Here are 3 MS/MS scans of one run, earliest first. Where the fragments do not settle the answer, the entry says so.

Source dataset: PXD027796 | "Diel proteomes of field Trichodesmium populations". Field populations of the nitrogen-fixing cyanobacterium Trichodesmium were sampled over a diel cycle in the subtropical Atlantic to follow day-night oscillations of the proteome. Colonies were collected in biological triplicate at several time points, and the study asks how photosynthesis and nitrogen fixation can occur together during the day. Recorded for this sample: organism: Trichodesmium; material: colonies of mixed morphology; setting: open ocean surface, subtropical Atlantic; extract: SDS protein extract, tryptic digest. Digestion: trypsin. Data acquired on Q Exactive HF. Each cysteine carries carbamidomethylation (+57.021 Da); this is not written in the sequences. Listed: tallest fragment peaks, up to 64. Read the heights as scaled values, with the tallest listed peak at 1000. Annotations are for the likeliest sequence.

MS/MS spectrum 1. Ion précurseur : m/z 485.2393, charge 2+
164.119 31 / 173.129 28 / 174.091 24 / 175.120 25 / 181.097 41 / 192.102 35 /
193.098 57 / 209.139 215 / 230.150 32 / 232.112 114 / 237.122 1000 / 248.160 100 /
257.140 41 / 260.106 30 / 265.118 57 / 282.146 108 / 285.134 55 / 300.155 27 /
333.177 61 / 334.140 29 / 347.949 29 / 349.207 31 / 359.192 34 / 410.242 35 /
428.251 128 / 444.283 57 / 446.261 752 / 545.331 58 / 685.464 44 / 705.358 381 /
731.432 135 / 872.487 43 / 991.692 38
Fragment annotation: no assignments
Leading candidate: not identified

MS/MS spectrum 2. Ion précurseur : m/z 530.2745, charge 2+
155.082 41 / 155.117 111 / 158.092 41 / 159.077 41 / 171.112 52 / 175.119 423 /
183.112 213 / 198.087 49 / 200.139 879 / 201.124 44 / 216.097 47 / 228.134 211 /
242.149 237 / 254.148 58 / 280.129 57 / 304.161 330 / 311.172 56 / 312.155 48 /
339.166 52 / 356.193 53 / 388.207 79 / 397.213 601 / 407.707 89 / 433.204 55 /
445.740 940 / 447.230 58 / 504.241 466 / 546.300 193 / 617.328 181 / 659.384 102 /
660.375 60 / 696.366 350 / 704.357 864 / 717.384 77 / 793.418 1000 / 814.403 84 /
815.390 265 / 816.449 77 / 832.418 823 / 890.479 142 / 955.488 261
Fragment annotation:
ion	m/z
y1-17	158.092
y1	175.119
int SI-18	183.112
int QS-18	198.087
a2	200.139
int SI	201.124
int QS	216.097
b2	228.134
int LQ	242.149
y2	304.161
b3-17	339.166
b3	356.193
y7-18^2	407.707
y3	433.204
y4	504.241
y5	617.328
y6	704.357
y7-18	814.403
y7-17	815.390
y7	832.418
Leading candidate: NLQSIAEER (confident)
Modifications: none
Mass error: -1.1 ppm
Residues the ladder does not order: N1-L2

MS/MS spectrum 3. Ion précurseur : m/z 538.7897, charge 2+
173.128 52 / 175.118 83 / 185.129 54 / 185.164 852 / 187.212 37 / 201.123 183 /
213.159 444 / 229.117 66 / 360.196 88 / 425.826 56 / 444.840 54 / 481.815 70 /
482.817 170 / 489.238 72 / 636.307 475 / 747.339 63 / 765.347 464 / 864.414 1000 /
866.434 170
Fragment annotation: no assignments
Leading candidate: unknown